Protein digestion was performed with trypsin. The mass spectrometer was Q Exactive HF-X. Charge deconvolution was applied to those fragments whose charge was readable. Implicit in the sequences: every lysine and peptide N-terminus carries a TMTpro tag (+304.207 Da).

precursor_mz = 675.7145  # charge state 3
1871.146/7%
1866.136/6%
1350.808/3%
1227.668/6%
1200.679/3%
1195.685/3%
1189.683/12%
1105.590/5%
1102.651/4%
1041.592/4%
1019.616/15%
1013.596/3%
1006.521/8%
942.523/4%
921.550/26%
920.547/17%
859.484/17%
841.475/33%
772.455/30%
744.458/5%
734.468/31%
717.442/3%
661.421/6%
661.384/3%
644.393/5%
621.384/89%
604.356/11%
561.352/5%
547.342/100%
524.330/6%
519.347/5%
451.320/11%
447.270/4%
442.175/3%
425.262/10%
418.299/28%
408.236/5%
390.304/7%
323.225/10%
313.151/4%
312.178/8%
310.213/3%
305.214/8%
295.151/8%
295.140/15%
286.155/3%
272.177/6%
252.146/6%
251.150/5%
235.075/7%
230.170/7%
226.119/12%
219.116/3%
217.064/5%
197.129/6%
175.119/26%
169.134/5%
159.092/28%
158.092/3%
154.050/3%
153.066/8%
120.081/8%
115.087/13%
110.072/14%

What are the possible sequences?
LEPQSM(ox)VWLPVLHR (prob. 99%)

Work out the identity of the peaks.
- y1, 175.119
- y2, 312.178
- y3, 425.262
- y4, 524.330
- y5, 621.384
- y6, 734.468
- y7, 920.547
- y8, 1019.616
- b1, 418.299
- b2, 547.342
- b3, 644.393
- b4, 772.455
- b5, 859.484
- b6, 1006.521
- b7, 1105.590
- y1-NH3, 158.092
- y2-NH3, 295.151
- y3-NH3, 408.236
- y5-NH3, 604.356
- y6-NH3, 717.442
- y9-CH4SO, 1102.651
- y10-CH4SO, 1189.683
- b5-H2O, 841.475
- b6-CH4SO, 942.523
- b7-CH4SO, 1041.592
- b8-CH4SO, 1227.668
- a1, 390.304
- a2, 519.347
- a4, 744.458
- internal PV-CO, 169.134
- internal PV, 197.129
- internal SM(ox)-H2O, 217.064
- internal PQ, 226.119
- internal SM(ox), 235.075
- internal LH, 251.150
- internal VW, 286.155
- internal PQS-H2O, 295.140
- internal LPV, 310.213
- internal PQS, 313.151
- internal PVLH, 447.270
- imm. H, 110.072
- imm. W, 159.092
- cleaved tag, 305.214

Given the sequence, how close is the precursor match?
Compared with the calculated m/z (675.7140), the error amounts to +0.7 ppm.

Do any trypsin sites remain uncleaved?
The peptide contains none.